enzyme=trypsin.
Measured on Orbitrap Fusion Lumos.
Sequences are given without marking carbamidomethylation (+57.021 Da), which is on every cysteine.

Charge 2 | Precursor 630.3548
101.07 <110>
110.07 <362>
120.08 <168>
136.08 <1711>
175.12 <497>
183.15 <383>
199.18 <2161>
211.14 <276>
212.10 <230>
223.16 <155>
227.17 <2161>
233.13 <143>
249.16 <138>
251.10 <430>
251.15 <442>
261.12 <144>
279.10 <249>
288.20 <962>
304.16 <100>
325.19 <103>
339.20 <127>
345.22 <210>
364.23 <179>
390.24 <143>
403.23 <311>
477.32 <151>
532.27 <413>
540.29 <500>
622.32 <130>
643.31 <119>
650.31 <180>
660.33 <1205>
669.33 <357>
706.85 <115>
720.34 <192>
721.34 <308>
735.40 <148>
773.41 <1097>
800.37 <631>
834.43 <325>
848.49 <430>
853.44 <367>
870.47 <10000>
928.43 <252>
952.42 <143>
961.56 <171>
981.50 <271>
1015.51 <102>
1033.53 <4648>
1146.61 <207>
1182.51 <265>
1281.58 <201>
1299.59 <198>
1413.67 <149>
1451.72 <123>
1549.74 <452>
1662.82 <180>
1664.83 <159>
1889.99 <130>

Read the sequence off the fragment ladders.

Precursor m/z = 630.3548, charge = 2+, neutral mass = 1258.695 Da.

y ions: C-terminus first, starting mass water plus a proton (19.018):
y1 175.12: +156.10 = R
y2 304.16: +129.04 = E
y3 403.23: +99.07 = V
y4 532.27: +129.04 = E
y5 660.33: +128.06 = Q
y6 773.41: +113.08 = L/I
y7 870.47: +97.06 = P
y8 1033.53: +163.06 = Y
y9 1146.61: +113.08 = L/I
Subtract the last y ion from the whole peptide (MH+): 113.09 = L/I

b series | from N-terminus | start H+ (1.007):
b2 227.17: +226.16 = a mass that would fit L/I + L/I
b3 390.24: +163.07 = Y

The sequence assigned to this spectrum is LLYPLQEVER, and its computed mass is 1258.692 Da. The mass differences alone cannot distinguish L from I.

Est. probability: 0.99
What each peak is:
- 175.12: y1+
- 304.16: y2+
- 403.23: y3+
- 532.27: y4+
- 660.33: y5+
- 773.41: y6+
- 870.47: y7+
- 1033.53: y8+
- 1146.61: y9+
- 227.17: b2+
- 390.24: b3+
- 643.31: y5-NH3+
- 853.44: y7-NH3+
- 1015.51: y8-H2O+
- 199.18: a2+
- 183.15: int PL-CO
- 211.14: int PL
- 233.13: int YP-CO
- 261.12: int YP
- 339.20: int PLQ
- 101.07: Imm-Q
- 136.08: Imm-Y